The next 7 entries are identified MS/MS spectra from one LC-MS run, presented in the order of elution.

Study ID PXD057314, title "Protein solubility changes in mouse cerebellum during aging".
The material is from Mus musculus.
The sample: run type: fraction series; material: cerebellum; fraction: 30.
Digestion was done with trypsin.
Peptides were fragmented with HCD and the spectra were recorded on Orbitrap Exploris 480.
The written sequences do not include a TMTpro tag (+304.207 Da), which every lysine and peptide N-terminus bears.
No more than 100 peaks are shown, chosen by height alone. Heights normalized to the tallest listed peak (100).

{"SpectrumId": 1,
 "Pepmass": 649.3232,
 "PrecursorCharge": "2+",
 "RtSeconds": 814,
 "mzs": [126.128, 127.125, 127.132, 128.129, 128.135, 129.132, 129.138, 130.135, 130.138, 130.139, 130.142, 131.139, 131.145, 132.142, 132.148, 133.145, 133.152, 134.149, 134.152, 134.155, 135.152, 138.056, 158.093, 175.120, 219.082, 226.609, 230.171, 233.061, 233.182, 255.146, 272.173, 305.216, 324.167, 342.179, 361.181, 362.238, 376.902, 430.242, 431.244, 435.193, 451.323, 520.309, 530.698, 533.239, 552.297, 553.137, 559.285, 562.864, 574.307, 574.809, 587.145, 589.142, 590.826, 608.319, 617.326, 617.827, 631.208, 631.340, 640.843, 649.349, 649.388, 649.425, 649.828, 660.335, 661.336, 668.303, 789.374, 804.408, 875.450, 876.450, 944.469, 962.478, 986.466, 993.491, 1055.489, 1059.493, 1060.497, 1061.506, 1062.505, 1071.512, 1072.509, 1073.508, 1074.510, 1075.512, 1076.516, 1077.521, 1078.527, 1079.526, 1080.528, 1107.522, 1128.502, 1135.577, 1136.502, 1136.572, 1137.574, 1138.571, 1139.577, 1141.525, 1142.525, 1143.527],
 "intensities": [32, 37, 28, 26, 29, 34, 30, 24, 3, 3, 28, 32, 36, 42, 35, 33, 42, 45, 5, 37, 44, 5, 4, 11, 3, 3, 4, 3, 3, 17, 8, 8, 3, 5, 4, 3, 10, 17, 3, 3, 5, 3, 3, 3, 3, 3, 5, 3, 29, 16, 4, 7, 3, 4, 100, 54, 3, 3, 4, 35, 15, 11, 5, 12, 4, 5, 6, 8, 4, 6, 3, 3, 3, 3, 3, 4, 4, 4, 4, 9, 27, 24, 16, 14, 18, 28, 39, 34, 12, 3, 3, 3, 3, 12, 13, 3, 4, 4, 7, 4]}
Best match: GM[Oxidation]ETEASPR
Estimated confidence: 90%
Chemical formula: C46[13C]7H89N13[15N]2O20S
Taxon: Mus musculus
Peak labels: precursor-64^2 at 617.33 | precursor-64^2 iso1 at 617.83 | reporter ion at 134.15 | reporter ion at 135.15 | reporter ion at 132.14 | reporter ion at 133.15 | reporter ion at 134.16 | reporter ion at 127.13 | reporter ion at 131.15 | reporter ion at 132.15 | reporter ion at 129.13 | reporter ion at 133.15 | reporter ion at 126.13 | reporter ion at 131.14 | reporter ion at 129.14 | reporter ion at 128.14 | reporter ion at 127.13 | reporter ion at 130.14 | reporter ion at 128.13 | reporter ion at 130.14 | y2-17 at 255.15 | y4 at 430.24 | y6 at 660.34 | y1 at 175.12 | y2 at 272.17 | whole tag at 305.22 | b5-64 at 804.41 | y7 at 789.37 | y3-17 at 342.18 | y5 at 559.29 | reporter ion at 134.15 | y6 iso1 at 661.34 | b6-64 at 875.45 | y1-17 at 158.09 | b1 at 362.24 | y4 iso1 at 431.24 | reporter ion at 130.14 | b7-64 at 962.48 | reporter ion at 130.14

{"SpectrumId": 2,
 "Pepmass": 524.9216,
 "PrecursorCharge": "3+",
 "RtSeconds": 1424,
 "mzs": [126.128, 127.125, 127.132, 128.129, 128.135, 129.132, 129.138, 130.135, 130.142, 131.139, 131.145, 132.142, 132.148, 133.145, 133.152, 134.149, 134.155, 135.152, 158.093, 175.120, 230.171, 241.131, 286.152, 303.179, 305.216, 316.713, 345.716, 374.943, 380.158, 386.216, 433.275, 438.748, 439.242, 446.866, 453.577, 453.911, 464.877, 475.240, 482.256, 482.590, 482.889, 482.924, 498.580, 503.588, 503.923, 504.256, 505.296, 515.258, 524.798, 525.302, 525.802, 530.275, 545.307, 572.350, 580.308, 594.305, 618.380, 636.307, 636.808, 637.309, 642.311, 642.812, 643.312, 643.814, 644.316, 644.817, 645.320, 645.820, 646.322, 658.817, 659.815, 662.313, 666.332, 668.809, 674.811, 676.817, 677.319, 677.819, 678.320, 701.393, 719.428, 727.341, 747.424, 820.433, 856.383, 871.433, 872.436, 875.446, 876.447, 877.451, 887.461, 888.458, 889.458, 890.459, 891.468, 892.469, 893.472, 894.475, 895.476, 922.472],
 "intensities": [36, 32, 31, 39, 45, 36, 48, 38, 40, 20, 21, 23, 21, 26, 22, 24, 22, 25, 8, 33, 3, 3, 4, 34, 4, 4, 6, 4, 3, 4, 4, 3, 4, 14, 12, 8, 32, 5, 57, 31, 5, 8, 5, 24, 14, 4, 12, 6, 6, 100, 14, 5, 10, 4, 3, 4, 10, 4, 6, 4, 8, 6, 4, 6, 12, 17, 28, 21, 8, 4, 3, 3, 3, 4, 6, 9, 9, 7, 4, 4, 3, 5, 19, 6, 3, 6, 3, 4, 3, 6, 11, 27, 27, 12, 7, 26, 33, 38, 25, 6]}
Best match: QREM[Oxidation]EEQM[Oxidation]R
Estimated confidence: 85%
Also possible: QREM[Oxidation]EEM[Oxidation]QR (5%)
Chemical formula: C55[13C]7H106N18[15N]2O23S2
Taxon: Mus musculus
Peak labels, taking the likeliest candidate: reporter ion at 129.14 | reporter ion at 128.14 | reporter ion at 130.14 | reporter ion at 128.13 | reporter ion at 130.14 | reporter ion at 129.13 | reporter ion at 126.13 | y1 at 175.12 | reporter ion at 127.13 | reporter ion at 127.13 | reporter ion at 133.15 | reporter ion at 135.15 | precursor-64^3 at 503.59 | reporter ion at 134.15 | reporter ion at 132.14 | reporter ion at 133.15 | reporter ion at 134.16 | reporter ion at 131.15 | reporter ion at 132.15 | reporter ion at 131.14 | precursor-64^3 iso1 at 503.92 | y1-17 at 158.09 | y4-64 at 515.26 | y3-64 at 386.22 | whole tag at 305.22 | precursor-64^3 iso2 at 504.26 | b1 at 433.28 | b2-17 at 572.35 | b3-17 at 701.39

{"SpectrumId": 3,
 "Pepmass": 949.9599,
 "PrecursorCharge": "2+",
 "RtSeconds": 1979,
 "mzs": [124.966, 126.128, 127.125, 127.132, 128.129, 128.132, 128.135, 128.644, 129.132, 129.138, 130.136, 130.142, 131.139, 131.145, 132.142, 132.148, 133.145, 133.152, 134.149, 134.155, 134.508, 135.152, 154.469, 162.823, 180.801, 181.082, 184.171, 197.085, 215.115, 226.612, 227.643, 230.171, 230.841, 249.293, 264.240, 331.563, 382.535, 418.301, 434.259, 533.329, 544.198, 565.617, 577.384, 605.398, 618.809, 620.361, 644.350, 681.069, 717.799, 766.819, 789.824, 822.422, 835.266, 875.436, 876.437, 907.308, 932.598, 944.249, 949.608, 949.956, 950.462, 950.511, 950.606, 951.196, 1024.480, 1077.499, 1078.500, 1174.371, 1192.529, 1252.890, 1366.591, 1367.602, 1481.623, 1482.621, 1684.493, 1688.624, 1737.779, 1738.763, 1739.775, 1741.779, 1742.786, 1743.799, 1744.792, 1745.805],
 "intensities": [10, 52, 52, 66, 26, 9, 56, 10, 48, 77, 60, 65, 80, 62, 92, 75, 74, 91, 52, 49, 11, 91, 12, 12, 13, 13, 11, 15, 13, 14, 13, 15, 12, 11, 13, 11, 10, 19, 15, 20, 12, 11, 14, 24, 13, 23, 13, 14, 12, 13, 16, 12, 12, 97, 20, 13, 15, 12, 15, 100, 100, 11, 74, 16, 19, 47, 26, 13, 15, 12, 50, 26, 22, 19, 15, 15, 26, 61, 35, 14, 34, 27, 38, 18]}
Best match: LDSSDSDSGSGQVQGR
Estimated confidence: 90%
Chemical formula: C68[13C]7H124N22[15N]2O33
Taxon: Mus musculus
Peak labels: precursor^2 at 949.96 | precursor^2 iso1 at 950.46 | y9 at 875.44 | reporter ion at 132.14 | reporter ion at 135.15 | reporter ion at 133.15 | reporter ion at 131.14 | reporter ion at 129.14 | reporter ion at 132.15 | reporter ion at 133.15 | reporter ion at 127.13 | reporter ion at 130.14 | reporter ion at 131.15 | reporter ion at 130.14 | reporter ion at 128.14 | reporter ion at 126.13 | reporter ion at 127.13 | reporter ion at 134.15 | y14 at 1366.59 | reporter ion at 134.16 | reporter ion at 129.13 | y11 at 1077.50 | y14 iso1 at 1367.60 | y11 iso1 at 1078.50 | reporter ion at 128.13 | b3 at 620.36 | y15 at 1481.62 | y9 iso1 at 876.44 | b2 at 533.33 | b1 at 418.30 | b7 at 1024.48 | y15 iso1 at 1482.62 | y12 at 1192.53 | y6 at 644.35 | y2-17 at 215.12 | b5 at 822.42 | reporter ion at 128.13

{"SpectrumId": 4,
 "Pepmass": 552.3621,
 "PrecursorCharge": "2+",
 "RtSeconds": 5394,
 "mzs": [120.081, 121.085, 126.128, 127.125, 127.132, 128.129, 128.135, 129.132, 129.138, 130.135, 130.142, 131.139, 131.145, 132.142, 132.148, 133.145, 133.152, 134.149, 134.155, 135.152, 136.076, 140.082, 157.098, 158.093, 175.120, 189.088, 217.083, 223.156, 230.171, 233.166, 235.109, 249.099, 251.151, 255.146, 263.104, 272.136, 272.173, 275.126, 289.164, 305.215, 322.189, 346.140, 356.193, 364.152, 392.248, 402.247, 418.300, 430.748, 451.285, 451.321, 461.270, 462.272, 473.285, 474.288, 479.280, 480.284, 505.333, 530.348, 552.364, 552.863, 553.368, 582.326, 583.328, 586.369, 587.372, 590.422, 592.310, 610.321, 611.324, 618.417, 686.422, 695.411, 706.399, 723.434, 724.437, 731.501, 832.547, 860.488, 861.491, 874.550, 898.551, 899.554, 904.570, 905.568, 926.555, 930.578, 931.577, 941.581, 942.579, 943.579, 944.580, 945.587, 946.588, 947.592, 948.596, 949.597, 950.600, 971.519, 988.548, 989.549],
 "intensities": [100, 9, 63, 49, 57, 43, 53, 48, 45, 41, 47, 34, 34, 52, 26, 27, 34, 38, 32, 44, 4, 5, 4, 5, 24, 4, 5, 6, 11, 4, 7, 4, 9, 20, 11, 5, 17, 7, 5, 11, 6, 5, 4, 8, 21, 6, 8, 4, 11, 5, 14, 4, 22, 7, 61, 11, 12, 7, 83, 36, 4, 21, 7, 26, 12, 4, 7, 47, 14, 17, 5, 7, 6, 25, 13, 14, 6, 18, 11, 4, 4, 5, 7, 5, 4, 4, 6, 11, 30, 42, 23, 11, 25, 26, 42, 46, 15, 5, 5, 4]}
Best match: LSILTPR
Estimated confidence: 90%
Chemical formula: C44[13C]7H91N11[15N]2O13
Taxon: Mus musculus
Peak labels: precursor^2 at 552.36 | reporter ion at 126.13 | reporter ion at 127.13 | reporter ion at 128.14 | reporter ion at 132.14 | reporter ion at 127.13 | reporter ion at 129.13 | reporter ion at 130.14 | reporter ion at 129.14 | reporter ion at 135.15 | reporter ion at 128.13 | reporter ion at 130.14 | reporter ion at 134.15 | precursor^2 iso1 at 552.86 | reporter ion at 131.15 | reporter ion at 133.15 | reporter ion at 131.14 | reporter ion at 134.16 | reporter ion at 133.15 | reporter ion at 132.15 | y1 at 175.12 | y2-17 at 255.15 | y2 at 272.17 | b3 at 618.42 | b4 at 731.50 | b2 at 505.33 | whole tag at 305.22 | b1 at 418.30 | b5 at 832.55 | y1-17 at 158.09 | y6 at 686.42 | a3 at 590.42 | y3-17 at 356.19 | precursor^2 iso2 at 553.37

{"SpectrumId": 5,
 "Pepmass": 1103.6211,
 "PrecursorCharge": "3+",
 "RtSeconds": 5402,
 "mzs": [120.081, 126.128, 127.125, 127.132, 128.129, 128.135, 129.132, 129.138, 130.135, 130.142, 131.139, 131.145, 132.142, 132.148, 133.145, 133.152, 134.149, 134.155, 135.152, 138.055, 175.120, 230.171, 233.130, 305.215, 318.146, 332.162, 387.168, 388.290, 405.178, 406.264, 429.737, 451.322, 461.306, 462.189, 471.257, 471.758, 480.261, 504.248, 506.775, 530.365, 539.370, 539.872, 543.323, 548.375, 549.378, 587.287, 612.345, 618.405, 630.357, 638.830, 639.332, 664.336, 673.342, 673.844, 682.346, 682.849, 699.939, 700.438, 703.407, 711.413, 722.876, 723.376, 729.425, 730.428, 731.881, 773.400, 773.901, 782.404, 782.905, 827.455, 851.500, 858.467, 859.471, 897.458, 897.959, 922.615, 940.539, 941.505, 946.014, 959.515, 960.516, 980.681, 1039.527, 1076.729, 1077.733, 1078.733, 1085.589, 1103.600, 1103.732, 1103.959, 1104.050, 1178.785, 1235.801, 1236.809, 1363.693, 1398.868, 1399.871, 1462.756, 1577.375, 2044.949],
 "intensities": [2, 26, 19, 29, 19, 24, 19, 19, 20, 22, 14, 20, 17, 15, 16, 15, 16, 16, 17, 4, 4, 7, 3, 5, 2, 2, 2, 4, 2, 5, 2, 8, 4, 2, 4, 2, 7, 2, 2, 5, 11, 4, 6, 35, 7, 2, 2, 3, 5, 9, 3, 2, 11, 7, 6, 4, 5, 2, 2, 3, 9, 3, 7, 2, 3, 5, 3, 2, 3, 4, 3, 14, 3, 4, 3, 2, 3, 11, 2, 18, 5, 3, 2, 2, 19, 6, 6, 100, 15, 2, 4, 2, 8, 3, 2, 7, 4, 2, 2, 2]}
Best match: THSVETPYGSVTFTVYGTPKPK
Estimated confidence: 99%
Chemical formula: C134[13C]21H241N29[15N]6O43
Peak labels: y2 at 548.38 | reporter ion at 127.13 | reporter ion at 126.13 | reporter ion at 128.14 | reporter ion at 130.14 | reporter ion at 131.15 | reporter ion at 130.14 | reporter ion at 129.13 | reporter ion at 127.13 | reporter ion at 129.14 | reporter ion at 128.13 | y4 at 1077.73 | b6 at 959.52 | reporter ion at 132.14 | reporter ion at 135.15 | reporter ion at 134.16 | reporter ion at 133.15 | reporter ion at 134.15 | reporter ion at 132.15 | reporter ion at 133.15 | reporter ion at 131.14 | b5 at 858.47 | b10-18^2 at 673.34 | y4^2 at 539.37 | b6-18 at 941.51 | b11-18^2 at 722.88 | b9^2 at 638.83 | y6 at 1235.80 | y1 at 451.32 | b4 at 729.43 | y2 iso1 at 549.38 | y7 at 1398.87 | b10-18^2 iso1 at 673.84 | b6^2 at 480.26 | y4 iso1 at 1078.73 | b2 at 543.32 | b10^2 at 682.35 | whole tag at 305.22 | b12-18^2 at 773.40 | b6 iso1 at 960.52 | y2-18 at 530.37 | b1 at 406.26 | b3 at 630.36 | y7^2 at 699.94 | b10^2 iso1 at 682.85 | y4^2 iso1 at 539.87 | y7 iso1 at 1399.87 | b14-18^2 at 897.46 | b6-18^2 at 471.26 | b12^2 iso1 at 782.91 | b9^2 iso1 at 639.33 | b11^2 at 731.88 | b12-18^2 iso1 at 773.90 | y6 iso1 at 1236.81 | b14-18^2 iso1 at 897.96 | b5 iso1 at 859.47 | y3 at 980.68 | b11-18^2 iso1 at 723.38 | b4-18 at 711.41 | y6^2 at 618.41 | b12^2 at 782.40 | b10 at 1363.69 | b11 at 1462.76 | int(PYGS) at 405.18 | b4 iso1 at 730.43 | y7^2 iso1 at 700.44 | F immonium at 120.08 | b6-18^2 iso1 at 471.76 | int(PYG) at 318.15 | b5^2 at 429.74 | int(PYGSV) at 504.25 | b3-18 at 612.35 | y5 at 1178.79

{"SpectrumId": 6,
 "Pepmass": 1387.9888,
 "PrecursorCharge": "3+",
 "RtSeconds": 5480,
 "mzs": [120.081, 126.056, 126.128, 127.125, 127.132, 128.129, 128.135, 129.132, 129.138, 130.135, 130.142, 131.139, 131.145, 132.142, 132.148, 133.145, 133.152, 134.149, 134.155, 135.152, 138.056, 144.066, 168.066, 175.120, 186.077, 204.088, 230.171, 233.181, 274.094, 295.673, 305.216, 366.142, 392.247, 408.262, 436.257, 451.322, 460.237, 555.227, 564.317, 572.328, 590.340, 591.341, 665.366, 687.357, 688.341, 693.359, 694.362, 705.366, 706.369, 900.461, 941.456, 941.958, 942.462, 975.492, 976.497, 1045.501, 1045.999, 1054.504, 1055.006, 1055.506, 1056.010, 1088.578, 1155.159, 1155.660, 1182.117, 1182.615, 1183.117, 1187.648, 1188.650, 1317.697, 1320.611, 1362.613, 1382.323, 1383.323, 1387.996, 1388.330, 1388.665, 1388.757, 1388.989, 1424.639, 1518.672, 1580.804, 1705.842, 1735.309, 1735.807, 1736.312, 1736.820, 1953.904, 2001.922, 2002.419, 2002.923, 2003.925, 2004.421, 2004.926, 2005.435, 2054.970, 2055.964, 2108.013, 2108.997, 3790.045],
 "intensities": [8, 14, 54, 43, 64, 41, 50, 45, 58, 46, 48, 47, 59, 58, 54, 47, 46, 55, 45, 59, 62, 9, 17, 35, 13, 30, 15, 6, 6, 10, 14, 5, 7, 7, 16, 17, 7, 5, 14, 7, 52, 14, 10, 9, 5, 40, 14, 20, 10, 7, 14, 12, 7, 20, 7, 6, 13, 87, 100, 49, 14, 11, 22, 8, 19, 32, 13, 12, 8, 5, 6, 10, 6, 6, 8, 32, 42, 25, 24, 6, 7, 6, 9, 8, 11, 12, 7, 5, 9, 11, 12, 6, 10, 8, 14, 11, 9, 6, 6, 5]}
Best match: MQEPGQIVETYTEEDPEGAMSVVSVETTDDGTTRR
Estimated confidence: 90%
Chemical formula: C166[13C]7H278N44[15N]2O68S2
Peak labels: y20^2 iso1 at 1055.01 | y20^2 at 1054.50 | reporter ion at 127.13 | reporter ion at 131.15 | reporter ion at 135.15 | reporter ion at 132.14 | reporter ion at 129.14 | reporter ion at 134.15 | reporter ion at 132.15 | reporter ion at 126.13 | y5 at 590.34 | reporter ion at 128.14 | y20^2 iso2 at 1055.51 | reporter ion at 130.14 | reporter ion at 133.15 | reporter ion at 131.14 | reporter ion at 133.15 | reporter ion at 130.14 | reporter ion at 129.13 | reporter ion at 134.16 | reporter ion at 127.13 | precursor^3 iso2 at 1388.67 | reporter ion at 128.13 | b3 at 693.36 | y1 at 175.12 | precursor^3 iso1 at 1388.33 | precursor^3 iso3 at 1388.99 | y6 at 705.37 | b6 at 975.49 | b1 at 436.26 | y18^2 at 941.46 | y20^2 iso3 at 1056.01 | b2 at 564.32 | whole tag at 305.22 | y5 iso1 at 591.34 | b3 iso1 at 694.36 | y20-17^2 at 1046.00 | b8 at 1187.65 | y32^2 iso2 at 1736.31 | y18^2 iso1 at 941.96 | y32^2 iso1 at 1735.81 | b7 at 1088.58 | b15 at 2054.97 | y5^2 at 295.67 | y6 iso1 at 706.37 | a3 at 665.37 | y6-18 at 687.36 | b15 iso1 at 2055.96 | y32^2 at 1735.31 | precursor^3 at 1388.00 | b8 iso1 at 1188.65 | a1 at 408.26 | y32^2 iso3 at 1736.82 | y5-18 at 572.33 | y18^2 iso2 at 942.46 | b6 iso1 at 976.50 | precursor-17^3 at 1382.32 | y12-17 at 1320.61 | y20-18^2 at 1045.50 | b11 at 1580.80 | y20 at 2108.01 | y6-17 at 688.34

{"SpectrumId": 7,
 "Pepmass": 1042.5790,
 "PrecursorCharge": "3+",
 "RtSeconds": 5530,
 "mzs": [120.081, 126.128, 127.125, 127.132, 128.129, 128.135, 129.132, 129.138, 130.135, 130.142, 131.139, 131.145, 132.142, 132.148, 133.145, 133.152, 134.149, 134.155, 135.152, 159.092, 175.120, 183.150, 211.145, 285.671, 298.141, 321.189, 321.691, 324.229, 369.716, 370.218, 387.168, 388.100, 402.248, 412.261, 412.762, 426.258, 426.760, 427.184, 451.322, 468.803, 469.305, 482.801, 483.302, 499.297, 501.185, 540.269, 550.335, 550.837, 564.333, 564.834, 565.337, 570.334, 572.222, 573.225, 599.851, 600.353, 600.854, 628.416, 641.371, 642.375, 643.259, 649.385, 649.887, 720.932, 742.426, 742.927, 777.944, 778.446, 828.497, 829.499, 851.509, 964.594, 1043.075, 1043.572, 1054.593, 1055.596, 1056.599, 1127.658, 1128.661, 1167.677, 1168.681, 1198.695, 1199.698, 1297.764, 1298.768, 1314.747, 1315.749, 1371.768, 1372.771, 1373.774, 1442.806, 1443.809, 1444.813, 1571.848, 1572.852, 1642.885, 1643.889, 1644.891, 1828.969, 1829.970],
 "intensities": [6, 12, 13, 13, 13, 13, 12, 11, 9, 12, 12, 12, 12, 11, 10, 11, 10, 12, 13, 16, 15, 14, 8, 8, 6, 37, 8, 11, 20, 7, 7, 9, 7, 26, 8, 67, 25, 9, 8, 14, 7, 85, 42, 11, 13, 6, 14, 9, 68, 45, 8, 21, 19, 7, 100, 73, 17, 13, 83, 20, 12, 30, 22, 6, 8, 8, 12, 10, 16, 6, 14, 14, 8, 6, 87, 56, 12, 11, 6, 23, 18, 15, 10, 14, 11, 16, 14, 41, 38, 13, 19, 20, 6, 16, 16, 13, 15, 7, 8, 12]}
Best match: GHAAPILYAVWAEAGFLPEAELLNLR
Estimated confidence: 99%
Chemical formula: C141[13C]7H226N34[15N]2O38
Taxon: Mus musculus
Peak labels: b9^2 at 599.85 | y9 at 1054.59 | b7^2 at 482.80 | b4 at 641.37 | b9^2 iso1 at 600.35 | b8^2 at 564.33 | b6^2 at 426.26 | y9 iso1 at 1055.60 | b8^2 iso1 at 564.83 | b7^2 iso1 at 483.30 | y12 at 1371.77 | y12 iso1 at 1372.77 | b4^2 at 321.19 | b10^2 at 649.39 | b6^2 iso1 at 426.76 | y10 at 1167.68 | b10^2 iso1 at 649.89 | b3 at 570.33 | b5^2 at 369.72 | b4 iso1 at 642.38 | y13 iso1 at 1443.81 | y13 at 1442.81 | y10 iso1 at 1168.68 | b9^2 iso2 at 600.85 | y14 iso1 at 1572.85 | y11 at 1314.75 | W immonium at 159.09 | y7 at 828.50 | y14 at 1571.85 | y1 at 175.12 | y15 iso1 at 1643.89 | b9 at 1198.70 | b7 at 964.59 | b10 at 1297.76 | int(PI-28) at 183.15 | b6 at 851.51 | y11 iso1 at 1315.75 | y12 iso2 at 1373.77 | y15 at 1642.89 | reporter ion at 127.13 | reporter ion at 128.14 | reporter ion at 128.13 | reporter ion at 127.13 | reporter ion at 135.15 | y5 at 628.42 | reporter ion at 131.15 | reporter ion at 132.14 | y9 iso2 at 1056.60 | reporter ion at 126.13 | reporter ion at 131.14 | b12^2 at 777.94 | reporter ion at 130.14 | reporter ion at 129.13 | reporter ion at 134.16 | y16 iso1 at 1829.97 | reporter ion at 129.14 | b2 at 499.30 | reporter ion at 133.15 | int(PIL) at 324.23 | reporter ion at 132.15 | b10 iso1 at 1298.77 | b8 at 1127.66 | reporter ion at 133.15 | b12^2 iso1 at 778.45 | reporter ion at 134.15 | b9 iso1 at 1199.70 | reporter ion at 130.14 | int(PEAE) at 427.18 | b4^2 iso1 at 321.69 | b11^2 iso1 at 742.93 | b8^2 iso2 at 565.34 | int(PI) at 211.15 | b11^2 at 742.43 | b3^2 at 285.67 | y16 at 1828.97 | b5^2 iso1 at 370.22 | int(WAE) at 387.17 | y15 iso2 at 1644.89 | y3 at 402.25 | int(PEA) at 298.14 | y7 iso1 at 829.50 | b8 iso1 at 1128.66 | int(PEAEL) at 540.27 | F immonium at 120.08 | y13 iso2 at 1444.81